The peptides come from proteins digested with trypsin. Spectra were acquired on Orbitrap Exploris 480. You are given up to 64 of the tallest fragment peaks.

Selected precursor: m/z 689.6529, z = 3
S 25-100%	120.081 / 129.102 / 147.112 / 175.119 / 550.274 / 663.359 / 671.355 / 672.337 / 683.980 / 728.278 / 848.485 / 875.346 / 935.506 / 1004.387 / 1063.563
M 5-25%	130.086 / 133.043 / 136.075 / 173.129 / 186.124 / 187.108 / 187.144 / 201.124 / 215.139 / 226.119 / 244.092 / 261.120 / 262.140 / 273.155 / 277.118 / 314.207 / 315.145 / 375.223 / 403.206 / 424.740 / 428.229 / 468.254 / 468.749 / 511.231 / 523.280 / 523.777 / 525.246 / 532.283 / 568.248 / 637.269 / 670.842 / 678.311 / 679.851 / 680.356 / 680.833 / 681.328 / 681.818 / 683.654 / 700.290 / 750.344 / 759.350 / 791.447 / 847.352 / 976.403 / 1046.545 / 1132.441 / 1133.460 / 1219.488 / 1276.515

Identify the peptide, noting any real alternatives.
[Gln->pyro-Glu]-QRENGC[Carbamidomethyl]FEQSGKLFNNR
ID confidence: confident

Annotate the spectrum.
y1 +R at 175.119, y3 +NN at 403.206, y4 +F at 550.274, y5 +L at 663.359, y6 +K at 791.447, y7 +G at 848.485, y7^2 at 424.740, y8 +S at 935.506, y8^2 at 468.254, y9 +Q at 1063.563, y9^2 at 532.283, y12^2 +C[Carbamidomethyl]FE at 750.344, b4 at 511.231, b5 +G at 568.248, b6 +C[Carbamidomethyl] at 728.278, b7 +F at 875.346, b8 +E at 1004.387, b9 +Q at 1132.441, b10 +S at 1219.488, b11 +G at 1276.515, b13^2 +KL at 759.350, y9-NH3 at 1046.545, y9-H2O^2 at 523.280, y9-NH3^2 at 523.777, a7 at 847.352, p-H2O^3 at 683.654, p-NH3^3 at 683.980, GK internal at 186.124, EN internal at 244.092, SGK internal at 273.155, FE internal at 277.118, imm F at 120.081, imm C(cam) at 133.043

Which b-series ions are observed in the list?
b4, b5, b6, b7, b8, b9, b10, b11 and b13.

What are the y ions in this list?
y1, y3, y4, y5, y6, y7, y8, y9 and y12.

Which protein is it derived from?
Alpha-2-macroglobulin (LOC127362165, A0A8P4G730), residues 1084 to 1100 (not unique: other genes encoding it, 11).